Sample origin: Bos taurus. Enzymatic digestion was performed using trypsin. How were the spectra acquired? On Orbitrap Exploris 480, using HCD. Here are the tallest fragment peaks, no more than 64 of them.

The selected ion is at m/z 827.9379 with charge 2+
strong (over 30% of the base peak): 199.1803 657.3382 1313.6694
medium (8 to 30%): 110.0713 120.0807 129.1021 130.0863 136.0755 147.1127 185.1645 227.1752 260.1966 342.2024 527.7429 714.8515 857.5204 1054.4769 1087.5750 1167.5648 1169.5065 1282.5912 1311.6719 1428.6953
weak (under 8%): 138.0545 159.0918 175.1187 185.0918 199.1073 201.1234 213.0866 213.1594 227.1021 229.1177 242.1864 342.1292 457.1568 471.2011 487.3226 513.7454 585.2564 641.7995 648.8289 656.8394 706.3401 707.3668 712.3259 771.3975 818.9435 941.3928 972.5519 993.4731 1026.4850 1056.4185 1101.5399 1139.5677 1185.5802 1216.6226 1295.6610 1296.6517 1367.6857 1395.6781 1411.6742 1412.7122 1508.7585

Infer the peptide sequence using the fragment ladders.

The precursor, m/z 827.9379 with charge state 2+, has neutral mass 1653.861 Da.

Reading from the C-terminal end, the y series starts at water plus a proton (19.018):
y1 147.1127: +128.0949 = K
y2 260.1966: +113.0839 = L/I
y4 487.3226: +227.1260 = perhaps A + R, or L/I + N, or Q + V (order unknown)
y? 857.5204: +370.1978 = residues left unassigned
y? 972.5519: +115.0315 = D
y? 1087.5750: +115.0231 = D
y? 1216.6226: +129.0476 = E
y? 1313.6694: +97.0468 = P
y? 1428.6953: +115.0259 = D
Gap between the last y ion and the whole peptide (MH+): 226.17 = a gap consistent with L/I + L/I

Starting from a proton (1.007), the b series reads from the N-terminus:
b2 227.1752: +226.1679 = a gap consistent with L/I + L/I
b3 342.2024: +115.0272 = D
b? 1282.5912: +940.3888 = residues left unassigned
b? 1395.6781: +113.0869 = L/I
b? 1508.7585: +113.0804 = L/I
From the last b ion up to MH+ less water: 128.10 = K

From b 1282.5912, y 487.3226 and the neutral mass: 114.04 = N

So far the sequence reads [226.1679 Da]DPEDD[370.1978 Da]NLLK, with masses in place of the unread parts. Any L could be I.

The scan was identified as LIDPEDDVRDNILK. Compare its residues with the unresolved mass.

LI weighs 226.168, for the gap of 226.1679.
VRD weighs 370.196, for the gap of 370.1978.
Whole peptide: calculated 1653.857 Da, measured 1653.861.

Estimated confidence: 0.99
Peak assignments: 657.3382 y11++, 1313.6694 y11, 199.1803 a2, 1428.6953 y12, 147.1127 y1, 129.1021 y1-H2O, 714.8515 y12++, 227.1752 b2, 857.5204 y7, 260.1966 y2, 130.0863 y1-NH3, 1282.5912 b11, 342.2024 b3, 1087.5750 y9, 1395.6781 b12, 972.5519 y8, 457.1568 int DPED, 1508.7585 b13, 487.3226 y4, 227.1021 int PE, 1367.6857 a12, 648.8289 y11-NH3++, 1216.6226 y10, 199.1073 int PE-CO, 771.3975 y13++, 1296.6517 y11-NH3, 213.0866 int DP, 641.7995 b11++, 201.1234 int ID-CO, 229.1177 int ID, 342.1292 int DPE, 185.0918 int DP-CO, 1411.6742 y12-NH3, 706.3401 y12-NH3++, 1295.6610 y11-H2O, 712.3259 int PEDDVR, 242.1864 y2-H2O